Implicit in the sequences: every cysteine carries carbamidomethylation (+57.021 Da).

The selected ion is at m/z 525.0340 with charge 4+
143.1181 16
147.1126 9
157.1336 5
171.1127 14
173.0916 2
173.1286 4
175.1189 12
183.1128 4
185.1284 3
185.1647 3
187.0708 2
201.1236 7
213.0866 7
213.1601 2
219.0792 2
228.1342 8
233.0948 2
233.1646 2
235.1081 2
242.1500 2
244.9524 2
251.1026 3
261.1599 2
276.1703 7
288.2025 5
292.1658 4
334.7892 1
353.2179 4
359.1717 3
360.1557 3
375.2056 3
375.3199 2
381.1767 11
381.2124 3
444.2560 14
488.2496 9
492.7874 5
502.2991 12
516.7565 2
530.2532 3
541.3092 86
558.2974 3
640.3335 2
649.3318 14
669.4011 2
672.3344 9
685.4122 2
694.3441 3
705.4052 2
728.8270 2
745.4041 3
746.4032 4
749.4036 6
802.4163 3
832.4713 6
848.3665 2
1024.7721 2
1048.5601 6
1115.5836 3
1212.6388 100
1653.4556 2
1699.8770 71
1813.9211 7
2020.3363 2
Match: VALNPDFKPPADYKPPATR, 0.99
Chemical formula: C97H149N25O27
Matched intensity: 74%
Source protein: Splicing factor 1 (Sf1, Q64213)
Protein positions: 117-135
Neutral mass: 2096.107 Da
Order taken from the database: V1-A2, P5-K8, P10-D12, P16-T18
Fragment annotation: 1212.6388 (y11), 541.3092 (y5), 1699.8770 (y15), 143.1181 (a2), 171.1127 (b2), 444.2560 (y4), 175.1189 (y1), 381.1767 (internal-PPAD), 672.3344 (internal-PPADYK), 488.2496 (internal-PDFK), 228.1342 (internal-LN), 276.1703 (internal-FK), 213.0866 (internal-PD), 1813.9211 (y16), 832.4713 (y7), 157.1336 (internal-AL-CO), 292.1658 (internal-YK), 558.2974 (y10++), 360.1557 (internal-PDF), 185.1284 (internal-AL), 1115.5836 (y10), 381.2124 (b4-NH3), 187.0708 (internal-AD), 669.4011 (y6), 173.0916 (internal-AT)

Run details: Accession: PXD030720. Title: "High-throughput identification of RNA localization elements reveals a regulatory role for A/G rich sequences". The sample analysed here came from Mus musculus. The protein sample was treated with trypsin for digestion. Recorded on Q Exactive HF. The software merged each recognised isotope cluster into one peak at charge 1.